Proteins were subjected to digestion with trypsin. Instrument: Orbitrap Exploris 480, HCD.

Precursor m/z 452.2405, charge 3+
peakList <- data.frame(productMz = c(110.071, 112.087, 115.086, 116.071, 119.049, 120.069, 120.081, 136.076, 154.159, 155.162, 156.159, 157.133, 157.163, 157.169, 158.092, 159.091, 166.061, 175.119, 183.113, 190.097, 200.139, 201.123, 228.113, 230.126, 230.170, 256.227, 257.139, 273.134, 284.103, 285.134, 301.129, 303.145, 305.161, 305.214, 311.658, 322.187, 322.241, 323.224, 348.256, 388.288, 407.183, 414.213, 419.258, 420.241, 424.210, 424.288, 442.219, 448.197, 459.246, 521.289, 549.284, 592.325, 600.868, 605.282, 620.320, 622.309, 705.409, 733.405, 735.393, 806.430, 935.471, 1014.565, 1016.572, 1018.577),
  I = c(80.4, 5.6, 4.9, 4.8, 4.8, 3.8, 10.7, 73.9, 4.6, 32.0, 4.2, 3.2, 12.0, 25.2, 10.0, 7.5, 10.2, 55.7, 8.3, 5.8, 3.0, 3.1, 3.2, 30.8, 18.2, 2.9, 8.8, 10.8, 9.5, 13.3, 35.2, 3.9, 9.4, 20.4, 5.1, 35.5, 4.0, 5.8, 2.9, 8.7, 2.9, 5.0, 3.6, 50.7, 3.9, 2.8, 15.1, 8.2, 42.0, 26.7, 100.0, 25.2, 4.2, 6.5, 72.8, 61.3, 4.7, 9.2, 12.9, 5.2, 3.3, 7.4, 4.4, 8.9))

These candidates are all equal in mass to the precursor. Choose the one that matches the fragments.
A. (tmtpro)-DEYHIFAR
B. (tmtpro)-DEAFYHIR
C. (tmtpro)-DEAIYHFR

Choice C, (tmtpro)-DEAIYHFR. Matched b and y fragment ions: 6 for A, 7 for B and 13 for C.

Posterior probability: 99%
Peaks accounted for: 110.071 -> immonium H, 112.087 -> immonium R-NH3, 120.081 -> immonium F, 136.076 -> immonium Y, 158.092 -> y1-NH3, 175.119 -> y1, 230.126 -> y3^2, 257.139 -> int(HF-CO), 273.134 -> int(YH-CO), 285.134 -> int(HF), 301.129 -> int(YH), 303.145 -> y4-NH3^2, 305.161 -> y2-NH3, 305.214 -> cleaved tag, 311.658 -> y4^2, 322.187 -> y2, 414.213 -> int(IYH), 420.241 -> b1, 442.219 -> y3-NH3, 448.197 -> int(YHF), 459.246 -> y3, 521.289 -> a2, 549.284 -> b2, 592.325 -> a3, 605.282 -> y4-NH3, 620.320 -> b3, 622.309 -> y4, 705.409 -> a4, 733.405 -> b4, 735.393 -> y5, 806.430 -> y6, 935.471 -> y7